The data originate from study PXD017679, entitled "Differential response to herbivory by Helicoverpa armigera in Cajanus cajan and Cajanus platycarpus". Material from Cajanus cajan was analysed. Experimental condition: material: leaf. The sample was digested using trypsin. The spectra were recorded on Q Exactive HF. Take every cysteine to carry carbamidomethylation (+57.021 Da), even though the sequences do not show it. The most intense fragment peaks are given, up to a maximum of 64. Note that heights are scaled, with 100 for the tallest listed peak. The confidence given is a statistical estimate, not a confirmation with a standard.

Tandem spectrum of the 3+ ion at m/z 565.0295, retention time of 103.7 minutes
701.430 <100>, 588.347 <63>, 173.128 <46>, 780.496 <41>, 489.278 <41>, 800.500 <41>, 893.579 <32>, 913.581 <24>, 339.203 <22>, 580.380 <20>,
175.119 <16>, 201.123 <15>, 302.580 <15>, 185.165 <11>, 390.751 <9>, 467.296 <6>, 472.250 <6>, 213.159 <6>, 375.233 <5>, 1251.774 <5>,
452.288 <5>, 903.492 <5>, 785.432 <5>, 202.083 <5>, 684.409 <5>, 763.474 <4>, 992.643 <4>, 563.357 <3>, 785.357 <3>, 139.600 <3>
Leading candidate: SLIKPLQLVLVNSLR (confidence 99%)
Formula: C78H141N21O20
Precursor error: +0.3 ppm
Bonds covered: 9 of 14
Precursor neutral mass: 1692.067 Da
Order not shown by the fragments: S1-L2, I3-K4, P5-Q7, S13-L14
Labelled peaks: 173.128 -> a2 | 175.119 -> y1 | 185.165 -> int. LV-CO | 201.123 -> b2 | 202.083 -> int. NS | 213.159 -> int. LV | 339.203 -> int. PLQ | 375.233 -> y3 | 390.751 -> b7^2 | 452.288 -> int. PLQL | 467.296 -> int. KPLQ | 472.250 -> y4-NH3 | 489.278 -> y4 | 588.347 -> y5 | 684.409 -> y6-NH3 | 701.430 -> y6 | 763.474 -> b7-NH3 | 780.496 -> b7 | 800.500 -> y7 | 893.579 -> b8 | 913.581 -> y8 | 992.643 -> b9 | 1251.774 -> y11